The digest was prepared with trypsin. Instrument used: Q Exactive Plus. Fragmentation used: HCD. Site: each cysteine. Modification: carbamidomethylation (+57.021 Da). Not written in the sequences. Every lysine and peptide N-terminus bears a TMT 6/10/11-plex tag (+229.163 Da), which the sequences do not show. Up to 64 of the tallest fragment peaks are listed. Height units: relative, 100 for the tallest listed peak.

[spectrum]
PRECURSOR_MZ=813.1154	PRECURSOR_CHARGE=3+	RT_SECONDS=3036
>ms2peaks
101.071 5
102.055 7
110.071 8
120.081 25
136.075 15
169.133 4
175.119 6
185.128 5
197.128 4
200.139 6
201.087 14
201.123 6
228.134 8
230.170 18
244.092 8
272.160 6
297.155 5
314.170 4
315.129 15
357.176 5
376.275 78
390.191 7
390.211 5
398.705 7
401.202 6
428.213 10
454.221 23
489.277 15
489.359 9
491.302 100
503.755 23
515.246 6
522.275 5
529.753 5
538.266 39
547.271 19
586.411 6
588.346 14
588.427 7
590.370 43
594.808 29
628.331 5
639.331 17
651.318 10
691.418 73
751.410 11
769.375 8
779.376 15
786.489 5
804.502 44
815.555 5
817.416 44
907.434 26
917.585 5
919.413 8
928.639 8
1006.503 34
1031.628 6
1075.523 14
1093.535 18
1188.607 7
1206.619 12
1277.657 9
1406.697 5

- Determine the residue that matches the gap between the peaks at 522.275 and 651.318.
  The spacing comes out at 129.043. That corresponds to glutamate (E), residue mass 129.043.

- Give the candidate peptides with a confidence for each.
  YEEQQVSLAENLLTVDK
Confidence: 99%
Also possible: none

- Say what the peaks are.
  imm. Q = 101.071, imm. E = 102.055, imm. Y = 136.075, internal LA = 185.128, internal QV-CO = 200.139, internal AE = 201.087, internal SL = 201.123, internal QV = 228.134, whole tag = 230.170, internal EN = 244.092, internal SLA = 272.160, internal LAE = 314.170, internal AEN = 315.129, internal ENL = 357.176, y1 = 376.275, internal SLAE = 401.202, internal LAEN = 428.213, y2 = 491.302, b2 = 522.275, y3 = 590.370, b3 = 651.318, y4 = 691.418, b4 = 779.376, y5-H2O = 786.489, y5 = 804.502, b5 = 907.434, y6 = 917.585, b6 = 1006.503, y7 = 1031.628, b7-H2O = 1075.523, b7 = 1093.535, b8-H2O = 1188.607, b8 = 1206.619, b9 = 1277.657, b10 = 1406.697

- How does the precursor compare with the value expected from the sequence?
  +3.7 ppm, based on a calculated m/z of 813.1124.

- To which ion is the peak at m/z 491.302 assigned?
  That peak, m/z 491.302, is y2: the last 2 residues (DK), charge 1+.

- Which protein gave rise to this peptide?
  YnbE family lipoprotein (E8L03_02085, A0ABX6NDG0), residues 179 to 195 (not unique: other genes encoding it, 1).